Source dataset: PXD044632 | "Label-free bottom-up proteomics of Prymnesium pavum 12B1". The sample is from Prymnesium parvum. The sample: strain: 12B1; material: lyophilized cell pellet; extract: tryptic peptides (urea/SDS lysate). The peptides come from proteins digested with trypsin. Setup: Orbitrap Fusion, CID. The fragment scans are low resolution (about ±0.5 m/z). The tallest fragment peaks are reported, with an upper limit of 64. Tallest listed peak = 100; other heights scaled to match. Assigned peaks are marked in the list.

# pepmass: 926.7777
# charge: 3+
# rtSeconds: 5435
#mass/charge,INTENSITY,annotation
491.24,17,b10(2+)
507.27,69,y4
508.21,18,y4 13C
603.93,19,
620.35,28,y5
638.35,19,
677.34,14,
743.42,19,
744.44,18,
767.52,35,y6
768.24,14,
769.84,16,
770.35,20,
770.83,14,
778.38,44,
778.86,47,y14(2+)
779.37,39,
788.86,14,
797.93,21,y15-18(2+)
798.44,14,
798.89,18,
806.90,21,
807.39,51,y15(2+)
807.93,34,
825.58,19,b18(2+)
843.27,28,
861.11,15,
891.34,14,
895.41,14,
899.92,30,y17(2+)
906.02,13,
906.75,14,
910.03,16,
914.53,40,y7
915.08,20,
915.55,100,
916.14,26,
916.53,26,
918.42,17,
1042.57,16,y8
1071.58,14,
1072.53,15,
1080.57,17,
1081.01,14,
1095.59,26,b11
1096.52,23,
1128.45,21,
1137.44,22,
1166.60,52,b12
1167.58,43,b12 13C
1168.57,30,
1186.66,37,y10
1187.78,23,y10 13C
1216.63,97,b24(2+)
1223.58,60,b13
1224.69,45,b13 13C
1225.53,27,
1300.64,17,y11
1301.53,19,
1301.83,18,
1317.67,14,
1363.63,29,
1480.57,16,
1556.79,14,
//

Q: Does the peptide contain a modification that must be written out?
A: Yes; oxidation on M9 and carbamidomethylation on C24.

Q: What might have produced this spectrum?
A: HTGPGILSM[Oxidation]ANAGPGTNGSQFFIC[Carbamidomethyl]TVK
Certainty: 95%

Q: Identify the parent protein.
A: Peptidyl-prolyl cis-trans isomerase (AB1Y20_005971, A0AB34J0D2), residues 119 to 145.

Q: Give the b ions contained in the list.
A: b10, b11, b12, b13, b18 and b24.

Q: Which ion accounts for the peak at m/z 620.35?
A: m/z 620.35 = y5; the last 5 residues (ICTVK), charge 1+.